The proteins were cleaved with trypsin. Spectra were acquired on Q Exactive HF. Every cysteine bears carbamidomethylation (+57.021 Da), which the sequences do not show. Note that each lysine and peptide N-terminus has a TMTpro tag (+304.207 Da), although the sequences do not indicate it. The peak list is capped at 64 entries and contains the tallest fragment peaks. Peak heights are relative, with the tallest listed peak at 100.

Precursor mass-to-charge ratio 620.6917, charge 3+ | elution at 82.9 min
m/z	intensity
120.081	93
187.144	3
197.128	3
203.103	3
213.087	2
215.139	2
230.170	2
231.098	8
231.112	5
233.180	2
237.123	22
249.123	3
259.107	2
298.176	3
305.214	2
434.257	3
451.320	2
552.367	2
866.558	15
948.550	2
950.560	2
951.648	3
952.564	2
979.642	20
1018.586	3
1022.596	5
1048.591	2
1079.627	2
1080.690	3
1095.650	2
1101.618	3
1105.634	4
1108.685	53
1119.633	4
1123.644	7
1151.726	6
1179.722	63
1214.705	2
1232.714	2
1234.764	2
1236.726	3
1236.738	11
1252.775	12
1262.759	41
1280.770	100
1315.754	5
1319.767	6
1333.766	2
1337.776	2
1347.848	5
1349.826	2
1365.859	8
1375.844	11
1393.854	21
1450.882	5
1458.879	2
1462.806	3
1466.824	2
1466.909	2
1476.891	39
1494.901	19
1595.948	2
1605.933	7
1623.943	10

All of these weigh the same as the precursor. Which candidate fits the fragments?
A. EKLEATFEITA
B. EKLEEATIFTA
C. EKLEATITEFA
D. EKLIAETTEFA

Answer: C
Per candidate, the matched b and y ions number 6 for A, 4 for B, 10 for C and 7 for D.

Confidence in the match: high, 99%
Fragment annotation: F immonium at 120.081 | TI-CO internal at 187.144 | TI-H2O internal at 197.128 | TE-CO internal at 203.103 | TE-H2O internal at 213.087 | TI internal at 215.139 | TE internal at 231.098 | y2 at 237.123 | tag ion at 305.214 | b1 at 434.257 | b2 at 866.558 | a3 at 951.648 | b3 at 979.642 | a4 at 1080.690 | b4 at 1108.685 | a5 at 1151.726 | b5 at 1179.722 | a6 at 1252.775 | b6-H2O at 1262.759 | b6 at 1280.770 | a7 at 1365.859 | b7-H2O at 1375.844 | b7 at 1393.854 | a8 at 1466.909 | b8-H2O at 1476.891 | b8 at 1494.901 | a9 at 1595.948 | b9-H2O at 1605.933 | b9 at 1623.943